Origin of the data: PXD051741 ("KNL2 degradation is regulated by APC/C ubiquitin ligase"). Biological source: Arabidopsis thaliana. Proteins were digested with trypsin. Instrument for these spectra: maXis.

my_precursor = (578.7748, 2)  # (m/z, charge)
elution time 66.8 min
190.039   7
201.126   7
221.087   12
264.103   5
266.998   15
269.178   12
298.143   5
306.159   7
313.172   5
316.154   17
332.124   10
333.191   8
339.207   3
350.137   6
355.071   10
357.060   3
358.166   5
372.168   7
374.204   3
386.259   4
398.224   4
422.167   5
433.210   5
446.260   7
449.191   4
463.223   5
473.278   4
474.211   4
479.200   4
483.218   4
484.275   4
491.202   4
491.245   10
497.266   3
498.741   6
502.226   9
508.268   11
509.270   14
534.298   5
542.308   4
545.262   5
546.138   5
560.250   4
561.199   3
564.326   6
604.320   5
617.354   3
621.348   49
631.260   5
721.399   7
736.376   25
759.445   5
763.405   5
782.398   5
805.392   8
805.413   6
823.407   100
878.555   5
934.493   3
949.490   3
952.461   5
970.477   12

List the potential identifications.
  DAFSDIWFR - very strong

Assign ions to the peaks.
| m/z | ion |
|---|---|
| 508.27 | y3 |
| 621.35 | y4 |
| 736.38 | y5 |
| 823.41 | y6 |
| 970.48 | y7 |
| 604.32 | y4-NH3 |
| 805.39 | y6-H2O |
| 952.46 | y7-H2O |
| 502.23 | int(SDIW) |

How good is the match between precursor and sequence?
Theory gives m/z 578.7747; the error is then +0.1 ppm.

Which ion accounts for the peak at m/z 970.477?
The peak at m/z 970.477 comes from y7, that is, the last 7 residues (FSDIWFR), charge 1+.

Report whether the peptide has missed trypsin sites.
Count: 0.

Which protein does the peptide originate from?
Mediator of RNA polymerase II transcription subunit 14 (MED14, Q9SR02), residues 896 to 904 (not unique: other genes encoding it, 1).